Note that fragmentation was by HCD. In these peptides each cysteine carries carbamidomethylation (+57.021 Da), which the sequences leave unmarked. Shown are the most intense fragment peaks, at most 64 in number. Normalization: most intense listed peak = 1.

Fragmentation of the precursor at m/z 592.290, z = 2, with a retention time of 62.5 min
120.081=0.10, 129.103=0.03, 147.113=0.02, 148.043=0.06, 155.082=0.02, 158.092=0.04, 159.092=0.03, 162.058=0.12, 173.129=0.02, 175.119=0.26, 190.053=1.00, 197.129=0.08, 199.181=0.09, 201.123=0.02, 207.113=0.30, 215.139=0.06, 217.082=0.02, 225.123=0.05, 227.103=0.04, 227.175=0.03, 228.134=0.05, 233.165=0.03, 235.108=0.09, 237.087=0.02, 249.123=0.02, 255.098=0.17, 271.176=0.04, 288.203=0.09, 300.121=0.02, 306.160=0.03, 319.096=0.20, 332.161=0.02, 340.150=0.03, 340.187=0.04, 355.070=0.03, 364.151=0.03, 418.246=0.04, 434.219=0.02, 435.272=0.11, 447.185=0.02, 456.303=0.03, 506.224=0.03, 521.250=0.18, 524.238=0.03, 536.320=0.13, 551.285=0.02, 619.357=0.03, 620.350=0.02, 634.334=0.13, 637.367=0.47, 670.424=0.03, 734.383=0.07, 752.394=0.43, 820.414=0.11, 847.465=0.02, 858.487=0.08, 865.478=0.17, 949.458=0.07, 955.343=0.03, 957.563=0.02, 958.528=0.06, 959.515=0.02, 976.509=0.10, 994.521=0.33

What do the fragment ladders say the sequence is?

The uncharged mass of the precursor at m/z 592.290 (2+) is 1182.565 Da.

y-ion series, C-terminus onward, starting at 19.018 (water plus a proton):
y1 175.119: +156.101 = R
y2 288.203: +113.084 = L/I
y3 435.272: +147.069 = F
y4 536.320: +101.048 = T
y5 637.367: +101.047 = T
y6 752.394: +115.027 = D
y7 865.478: +113.084 = L/I
y8 994.521: +129.043 = E
Remainder from the last y ion to MH+: 189.05 = M(+15.99) with the terminal +42.01

Take a proton (1.007) as the start and read the b series from the N-terminus:
b1 190.053: +189.046 = M(+15.99) with the terminal +42.01
b2 319.096: +129.043 = E

The sequence assigned to this spectrum is [Acetyl]-M[Oxidation]ELDTTFLR, and its computed mass is 1182.559 Da. Telling L from I takes more than these masses.

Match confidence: 0.90
Explained peaks:
ion	m/z
immonium F	120.081
y1-NH3	158.092
a1	162.058
y1	175.119
b1	190.053
int. DT	217.082
int. TF	249.123
b2-CH4SO	255.098
y2-NH3	271.176
y2	288.203
b2	319.096
y3-NH3	418.246
y3	435.272
y4	536.320
y5-H2O	619.357
y5	637.367
y6-H2O	734.383
y6	752.394
y7-H2O	847.465
y7	865.478
y8-H2O	976.509
y8	994.521